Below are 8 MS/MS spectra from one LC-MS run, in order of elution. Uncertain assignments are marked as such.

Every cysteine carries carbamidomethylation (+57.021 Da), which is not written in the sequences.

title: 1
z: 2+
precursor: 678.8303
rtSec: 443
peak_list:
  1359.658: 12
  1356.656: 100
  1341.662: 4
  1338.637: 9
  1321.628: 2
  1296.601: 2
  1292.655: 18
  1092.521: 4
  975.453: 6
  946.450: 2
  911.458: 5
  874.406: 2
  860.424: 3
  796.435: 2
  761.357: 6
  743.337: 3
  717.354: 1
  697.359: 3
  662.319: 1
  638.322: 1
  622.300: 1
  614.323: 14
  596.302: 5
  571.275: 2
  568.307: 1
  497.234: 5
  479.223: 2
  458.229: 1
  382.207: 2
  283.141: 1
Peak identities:
283.141: int(D[Dehydrated]GK)
382.207: b4
479.223: b5-H2O
497.234: b5
568.307: a6
596.302: b6
614.323: y5
697.359: y6-CH4SO
743.337: b7
761.357: y6
860.424: y7
911.458: y8-CH4SO
975.453: y8
1356.656: prec
Possible identities: {"VD[Dehydrated]GKDVM[Oxidation]PEVNR": "very low"}

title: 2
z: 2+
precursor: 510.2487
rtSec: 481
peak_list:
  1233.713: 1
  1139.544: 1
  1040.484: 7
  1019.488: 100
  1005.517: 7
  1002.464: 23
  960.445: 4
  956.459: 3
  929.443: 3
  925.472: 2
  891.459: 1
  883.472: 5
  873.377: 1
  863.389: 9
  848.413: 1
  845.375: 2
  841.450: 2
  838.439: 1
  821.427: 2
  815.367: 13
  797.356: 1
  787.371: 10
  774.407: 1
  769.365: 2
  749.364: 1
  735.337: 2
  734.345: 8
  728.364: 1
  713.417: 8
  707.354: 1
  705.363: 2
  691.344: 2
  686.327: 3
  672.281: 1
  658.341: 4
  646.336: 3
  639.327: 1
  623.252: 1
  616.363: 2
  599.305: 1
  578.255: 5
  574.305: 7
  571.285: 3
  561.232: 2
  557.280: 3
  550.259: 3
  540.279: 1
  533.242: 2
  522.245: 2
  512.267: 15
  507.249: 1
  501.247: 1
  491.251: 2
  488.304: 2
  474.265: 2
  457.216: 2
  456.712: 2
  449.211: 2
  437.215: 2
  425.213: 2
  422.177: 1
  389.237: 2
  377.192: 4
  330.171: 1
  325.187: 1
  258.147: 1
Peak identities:
425.213: y4-NH3
449.211: b3
501.247: prec-H2O^2
550.259: a4
561.232: b4-NH3
571.285: y5
578.255: b4
691.344: b5
734.345: y6
845.375: b7
863.389: y7
1019.488: prec
Possible identities: {"REYEID[Dehydrated]GR": "low"}

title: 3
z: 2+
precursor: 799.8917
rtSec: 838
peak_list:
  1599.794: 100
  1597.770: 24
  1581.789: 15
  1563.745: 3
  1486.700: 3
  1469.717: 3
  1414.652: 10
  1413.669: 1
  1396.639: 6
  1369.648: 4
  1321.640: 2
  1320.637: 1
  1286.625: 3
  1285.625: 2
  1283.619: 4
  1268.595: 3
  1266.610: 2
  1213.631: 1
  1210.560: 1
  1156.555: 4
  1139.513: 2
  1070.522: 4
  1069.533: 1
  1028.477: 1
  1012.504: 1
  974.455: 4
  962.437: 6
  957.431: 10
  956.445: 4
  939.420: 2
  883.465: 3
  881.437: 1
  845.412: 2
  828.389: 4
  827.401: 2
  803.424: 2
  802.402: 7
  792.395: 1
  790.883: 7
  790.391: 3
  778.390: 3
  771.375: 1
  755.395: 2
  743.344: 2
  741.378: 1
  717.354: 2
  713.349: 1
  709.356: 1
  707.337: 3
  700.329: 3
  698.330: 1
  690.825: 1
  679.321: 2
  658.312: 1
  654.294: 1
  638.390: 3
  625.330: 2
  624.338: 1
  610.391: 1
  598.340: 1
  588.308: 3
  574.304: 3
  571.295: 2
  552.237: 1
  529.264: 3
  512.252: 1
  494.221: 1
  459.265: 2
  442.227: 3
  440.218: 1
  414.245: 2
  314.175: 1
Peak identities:
314.175: b3
459.265: y4
494.221: b5-H2O
588.308: y5
625.330: b6
700.329: y6-NH3
717.354: y6
790.883: prec-H2O^2
827.401: y7-H2O
828.389: y7-NH3
845.412: y7
956.445: y8-H2O
957.431: y8-NH3
974.455: y8
1069.533: y9-H2O
1070.522: y9-NH3
1156.555: y10-H2O
1268.595: y11-NH3
1285.625: y11
1396.639: y12-H2O
1414.652: y12
Possible identities: {"AIEQ[Ammonia-loss]SIEQEEGLNR": "low", "AIEQSIEQ[Ammonia-loss]EEGLNR": "very low"}

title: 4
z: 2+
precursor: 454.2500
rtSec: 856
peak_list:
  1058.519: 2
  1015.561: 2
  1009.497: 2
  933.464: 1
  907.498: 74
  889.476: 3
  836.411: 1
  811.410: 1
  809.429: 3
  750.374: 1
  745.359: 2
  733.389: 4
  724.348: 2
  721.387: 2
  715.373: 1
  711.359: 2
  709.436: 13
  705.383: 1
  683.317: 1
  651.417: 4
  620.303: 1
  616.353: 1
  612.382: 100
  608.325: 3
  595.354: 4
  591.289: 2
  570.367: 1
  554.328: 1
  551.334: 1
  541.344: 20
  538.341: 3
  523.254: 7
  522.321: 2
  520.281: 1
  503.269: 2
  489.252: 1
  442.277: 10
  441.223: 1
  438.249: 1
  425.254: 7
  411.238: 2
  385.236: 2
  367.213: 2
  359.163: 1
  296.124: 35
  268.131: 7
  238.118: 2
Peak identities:
268.131: a3
296.124: b3
425.254: y4-NH3
442.277: y4
523.254: b6
541.344: y5
595.354: y6-NH3
612.382: y6
620.303: b7
709.436: y7
715.373: b8-H2O
733.389: b8
907.498: prec
Possible identities: {"S[Dehydrated]EPAVGPLR": "low", "SE[Dehydrated]PAVGPLR": "very low"}

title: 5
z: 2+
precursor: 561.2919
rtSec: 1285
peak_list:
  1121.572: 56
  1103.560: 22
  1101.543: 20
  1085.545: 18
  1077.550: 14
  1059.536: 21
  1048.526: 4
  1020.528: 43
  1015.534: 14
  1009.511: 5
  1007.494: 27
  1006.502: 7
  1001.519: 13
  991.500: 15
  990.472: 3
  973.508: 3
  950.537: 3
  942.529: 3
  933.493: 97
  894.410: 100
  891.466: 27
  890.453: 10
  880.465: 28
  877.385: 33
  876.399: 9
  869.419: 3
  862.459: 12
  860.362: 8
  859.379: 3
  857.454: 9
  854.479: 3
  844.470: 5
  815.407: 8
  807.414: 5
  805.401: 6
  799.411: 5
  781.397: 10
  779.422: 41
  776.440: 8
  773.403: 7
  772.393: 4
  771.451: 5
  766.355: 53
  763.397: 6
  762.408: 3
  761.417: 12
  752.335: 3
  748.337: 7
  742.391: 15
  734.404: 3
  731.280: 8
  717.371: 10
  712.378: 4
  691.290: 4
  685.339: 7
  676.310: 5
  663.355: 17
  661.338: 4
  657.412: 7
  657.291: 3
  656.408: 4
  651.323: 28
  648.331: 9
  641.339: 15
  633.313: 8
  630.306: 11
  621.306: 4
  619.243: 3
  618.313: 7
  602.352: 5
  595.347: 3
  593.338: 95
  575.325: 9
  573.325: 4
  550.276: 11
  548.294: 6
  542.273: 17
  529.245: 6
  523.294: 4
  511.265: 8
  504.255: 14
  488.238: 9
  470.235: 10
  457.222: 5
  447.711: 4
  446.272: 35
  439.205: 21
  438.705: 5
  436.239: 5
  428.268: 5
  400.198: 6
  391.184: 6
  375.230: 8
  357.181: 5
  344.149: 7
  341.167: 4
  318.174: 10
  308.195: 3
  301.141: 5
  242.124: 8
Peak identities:
375.230: y3
428.268: y4-H2O
446.272: y4
529.245: b5
575.325: y5-H2O
593.338: y5
676.310: b6
761.417: y6-H2O
779.422: y6
862.459: y7
933.493: y8
1020.528: y9
1121.572: prec
Possible identities: {"TSAT[Dehydrated]WFALSR": "moderate", "TS[Dehydrated]ATWFALSR": "very low"}

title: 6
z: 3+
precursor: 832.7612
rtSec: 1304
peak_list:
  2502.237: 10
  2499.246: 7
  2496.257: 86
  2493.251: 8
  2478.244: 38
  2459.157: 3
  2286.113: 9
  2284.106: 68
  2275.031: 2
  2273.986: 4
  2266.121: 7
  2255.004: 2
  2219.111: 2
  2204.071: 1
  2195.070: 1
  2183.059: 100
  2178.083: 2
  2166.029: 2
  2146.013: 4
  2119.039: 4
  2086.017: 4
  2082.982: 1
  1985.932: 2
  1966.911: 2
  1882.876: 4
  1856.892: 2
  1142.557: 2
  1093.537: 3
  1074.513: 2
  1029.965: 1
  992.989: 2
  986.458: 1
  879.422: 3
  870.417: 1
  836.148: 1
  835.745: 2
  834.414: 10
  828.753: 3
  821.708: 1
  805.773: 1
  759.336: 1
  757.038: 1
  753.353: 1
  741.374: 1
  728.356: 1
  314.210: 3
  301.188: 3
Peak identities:
301.188: y3
314.210: b3
728.356: y20^3
870.417: y16-H2O^2
879.422: y16^2
992.989: y18^2
1142.557: y21^2
1856.892: y17
2086.017: y19
2166.029: y20-NH3
2178.083: b20-H2O
2183.059: y20
2266.121: y21-H2O
2284.106: y21
2496.257: prec
Possible identities: {"VLTPTQVM[Oxidation]NRPSSISWD[Dehydrated]GLDPGK": "very low", "VLTPTQVM[Oxidation]NRPSSISWDGLD[Dehydrated]PGK": "very low", "VLTPTQVM[Oxidation]NRPSSIS[Dehydrated]WDGLDPGK": "very low", "VLTPTQVM[Oxidation]NRPSS[Dehydrated]ISWDGLDPGK": "very low"}

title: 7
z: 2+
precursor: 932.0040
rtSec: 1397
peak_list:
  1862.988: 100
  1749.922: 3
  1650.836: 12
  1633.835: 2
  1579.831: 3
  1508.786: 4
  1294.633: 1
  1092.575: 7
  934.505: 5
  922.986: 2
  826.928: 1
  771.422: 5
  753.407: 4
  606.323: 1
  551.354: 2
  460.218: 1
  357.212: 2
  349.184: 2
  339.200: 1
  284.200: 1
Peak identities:
284.200: b3
349.184: y2
357.212: int(AATL)
460.218: y3-H2O
551.354: b6-H2O
606.323: y4
753.407: y5
771.422: b8
922.986: prec-H2O^2
1092.575: y8
1294.633: y10
1508.786: y12
1579.831: y13
1633.835: y14-NH3
1650.836: y14
1749.922: y15
1862.988: prec
Possible identities: {"IVAATLSDPELFKEW[Oxidation]K": "moderate"}

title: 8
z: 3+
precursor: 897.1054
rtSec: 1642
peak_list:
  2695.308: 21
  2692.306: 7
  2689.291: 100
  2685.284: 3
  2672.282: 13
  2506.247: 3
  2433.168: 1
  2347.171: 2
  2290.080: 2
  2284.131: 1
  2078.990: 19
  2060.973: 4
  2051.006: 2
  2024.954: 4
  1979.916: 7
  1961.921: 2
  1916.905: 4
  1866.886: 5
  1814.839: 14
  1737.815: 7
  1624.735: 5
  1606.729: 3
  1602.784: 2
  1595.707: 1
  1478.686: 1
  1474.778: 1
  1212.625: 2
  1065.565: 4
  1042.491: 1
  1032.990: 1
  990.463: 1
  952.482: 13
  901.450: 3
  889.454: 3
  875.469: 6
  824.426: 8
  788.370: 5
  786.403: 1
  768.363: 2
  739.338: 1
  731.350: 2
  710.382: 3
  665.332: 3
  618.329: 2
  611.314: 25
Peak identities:
611.314: y5
618.329: int(PYFPI)
665.332: b5
710.382: y6
739.338: b12^2
824.426: y7
875.469: b7
952.482: y8
990.463: b16^2
1065.565: y9
1212.625: y10
1606.729: b13-H2O
1624.735: b13
1737.815: b14
1814.839: y15
1961.921: b16-H2O
1979.916: b16
2024.954: y17
2060.973: b17-H2O
2078.990: b17
2689.291: prec
Possible identities: {"EKPYFPIPEDCTFIQNVPLED[Dehydrated]R": "very low", "EKPYFPIPEDCTFIQNVPLE[Dehydrated]DR": "very low"}

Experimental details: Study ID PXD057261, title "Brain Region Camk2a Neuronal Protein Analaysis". Sample source (organism): Mus musculus. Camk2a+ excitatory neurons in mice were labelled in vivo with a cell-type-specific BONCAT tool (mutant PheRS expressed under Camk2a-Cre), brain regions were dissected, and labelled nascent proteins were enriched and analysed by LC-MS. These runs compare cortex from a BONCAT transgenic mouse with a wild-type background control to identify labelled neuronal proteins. Sample details: extract: BONCAT-labelled protein enrichment (DBCO beads). The digestion used trypsin. Mass spectrometer: timsTOF Pro.